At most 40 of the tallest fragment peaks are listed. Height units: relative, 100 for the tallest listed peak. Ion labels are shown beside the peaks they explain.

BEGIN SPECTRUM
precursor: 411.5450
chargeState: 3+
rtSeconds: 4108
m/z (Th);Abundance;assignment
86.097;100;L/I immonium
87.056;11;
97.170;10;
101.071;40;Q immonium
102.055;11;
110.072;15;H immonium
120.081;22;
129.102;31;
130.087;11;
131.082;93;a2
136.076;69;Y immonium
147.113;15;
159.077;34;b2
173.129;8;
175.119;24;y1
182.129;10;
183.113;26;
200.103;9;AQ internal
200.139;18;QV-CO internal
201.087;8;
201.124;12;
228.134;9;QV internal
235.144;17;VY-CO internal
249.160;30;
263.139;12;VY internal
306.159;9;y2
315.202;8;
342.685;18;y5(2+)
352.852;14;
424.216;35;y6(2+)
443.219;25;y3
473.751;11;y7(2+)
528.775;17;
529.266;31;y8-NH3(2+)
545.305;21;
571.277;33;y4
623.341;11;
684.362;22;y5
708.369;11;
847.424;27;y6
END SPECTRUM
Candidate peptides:
* SAQVYIQHMR 0.99
Chemical formula: C53H85N17O15S
Calculated mass: 1231.6132 Da
Precursor mass error: -0.0 ppm
Backbone bonds with an ion: 8 of 9
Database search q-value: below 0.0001
From protein: Protein flightless-1 (fliI, Q24020)
Location: 1211-1220
Organism: Drosophila melanogaster
Precursor neutral mass: 1231.613 Da

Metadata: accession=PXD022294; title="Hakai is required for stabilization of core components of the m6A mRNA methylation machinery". Material from Drosophila melanogaster was analysed. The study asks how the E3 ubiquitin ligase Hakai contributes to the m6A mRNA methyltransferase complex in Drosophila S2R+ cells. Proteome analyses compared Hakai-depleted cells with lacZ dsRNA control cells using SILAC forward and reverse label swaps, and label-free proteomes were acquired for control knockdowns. Conditions of this sample: strain: S2R+; material: cells; genotype: control knockdown (lacZ dsRNA). The enzyme used for digestion was trypsin. Run on Q Exactive Plus, fragmented with HCD.